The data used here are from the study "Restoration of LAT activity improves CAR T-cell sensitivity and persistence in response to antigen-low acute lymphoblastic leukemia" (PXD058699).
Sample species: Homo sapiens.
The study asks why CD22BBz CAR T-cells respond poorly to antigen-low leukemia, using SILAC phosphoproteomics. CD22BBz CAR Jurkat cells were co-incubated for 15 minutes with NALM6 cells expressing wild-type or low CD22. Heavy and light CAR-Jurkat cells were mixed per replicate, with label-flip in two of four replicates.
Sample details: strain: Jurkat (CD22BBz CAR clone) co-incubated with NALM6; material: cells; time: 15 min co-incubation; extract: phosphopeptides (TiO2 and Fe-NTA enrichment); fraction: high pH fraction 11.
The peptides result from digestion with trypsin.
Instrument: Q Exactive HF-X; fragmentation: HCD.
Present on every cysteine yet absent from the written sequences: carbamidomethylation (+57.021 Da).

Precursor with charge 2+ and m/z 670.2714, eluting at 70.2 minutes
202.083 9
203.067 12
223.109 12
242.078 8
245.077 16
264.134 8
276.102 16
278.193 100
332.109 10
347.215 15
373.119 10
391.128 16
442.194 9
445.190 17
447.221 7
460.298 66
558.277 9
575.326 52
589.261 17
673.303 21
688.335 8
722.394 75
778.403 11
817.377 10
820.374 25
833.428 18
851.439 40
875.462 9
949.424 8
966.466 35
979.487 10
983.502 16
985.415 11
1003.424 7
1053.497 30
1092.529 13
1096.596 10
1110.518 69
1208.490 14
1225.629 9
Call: MGSDEFDIS[+79.9663]PR[+6.0201]
Conf.: 99%
Formula: C46[13C]6H81N14O23PS | Monoisotopic mass: 1338.5259 Da | Precursor mass error: +1.8 ppm | Bonds covered: 8 of 10 | Species: Homo sapiens | Observed mass: 1338.528 Da | Residues the ladder does not order: G2-S3, P10-R11
Peak annotations:
202.083 9 ?
203.067 12 int(SD)
223.109 12 ?
242.078 8 ?
245.077 16 int(DE)
264.134 8 ?
276.102 16 b3
278.193 100 y2
332.109 10 int(SDE)
347.215 15 y3-98
373.119 10 b4-18
391.128 16 b4
442.194 9 ?
445.190 17 y3
447.221 7 ?
460.298 66 y4-98
558.277 9 y4
575.326 52 y5-98
589.261 17 ?
673.303 21 y5
688.335 8 ?
722.394 75 y6-98
778.403 11 ?
817.377 10 ?
820.374 25 y6
833.428 18 ?
851.439 40 y7-98
875.462 9 ?
949.424 8 y7
966.466 35 y8-98
979.487 10 ?
983.502 16 ?
985.415 11 ?
1003.424 7 ?
1053.497 30 y9-98
1092.529 13 ?
1096.596 10 ?
1110.518 69 y10-98
1208.490 14 y10
1225.629 9 ?